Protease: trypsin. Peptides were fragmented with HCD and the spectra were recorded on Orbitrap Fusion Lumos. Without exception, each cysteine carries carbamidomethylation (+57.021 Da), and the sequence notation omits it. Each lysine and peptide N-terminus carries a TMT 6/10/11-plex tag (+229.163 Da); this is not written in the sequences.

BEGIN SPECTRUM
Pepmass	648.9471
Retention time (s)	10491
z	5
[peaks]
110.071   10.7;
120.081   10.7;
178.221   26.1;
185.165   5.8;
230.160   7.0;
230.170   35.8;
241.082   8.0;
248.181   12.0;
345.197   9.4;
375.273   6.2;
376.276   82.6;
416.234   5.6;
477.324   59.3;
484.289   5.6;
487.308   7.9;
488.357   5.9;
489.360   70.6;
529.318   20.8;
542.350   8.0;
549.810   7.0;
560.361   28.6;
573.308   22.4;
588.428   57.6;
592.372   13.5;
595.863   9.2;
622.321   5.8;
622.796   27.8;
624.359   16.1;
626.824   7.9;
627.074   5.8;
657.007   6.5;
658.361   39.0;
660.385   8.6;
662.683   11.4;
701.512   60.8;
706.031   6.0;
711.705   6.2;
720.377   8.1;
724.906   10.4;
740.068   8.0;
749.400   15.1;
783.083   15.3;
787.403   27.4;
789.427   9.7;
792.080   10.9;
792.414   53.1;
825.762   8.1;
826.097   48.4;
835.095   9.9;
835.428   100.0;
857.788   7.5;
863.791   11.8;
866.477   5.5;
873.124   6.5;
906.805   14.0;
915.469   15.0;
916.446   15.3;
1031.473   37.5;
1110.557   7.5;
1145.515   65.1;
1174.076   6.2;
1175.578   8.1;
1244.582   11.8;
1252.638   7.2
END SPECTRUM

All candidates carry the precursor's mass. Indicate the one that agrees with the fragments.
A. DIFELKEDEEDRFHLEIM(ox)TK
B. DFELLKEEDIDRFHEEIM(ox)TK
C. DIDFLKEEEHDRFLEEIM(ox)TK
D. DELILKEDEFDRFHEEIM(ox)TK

The answer is C.

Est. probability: 0.99
Ion assignments:
mz,ion
110.071,immonium H
120.081,immonium F
230.160,y2-H2O(2+)
230.170,intact tag
345.197,b1
376.276,y1
477.324,y2
560.361,y3-CH4SO
573.308,b3
595.863,b6(2+)
624.359,y3
660.385,b7(2+)
662.683,b12(3+)
711.705,b13(3+)
720.377,b4
724.906,b8(2+)
749.400,b14(3+)
789.427,b9(2+)
792.414,b15(3+)
835.428,b16(3+)
873.124,b17(3+)
915.469,b11(2+)
1252.638,b16(2+)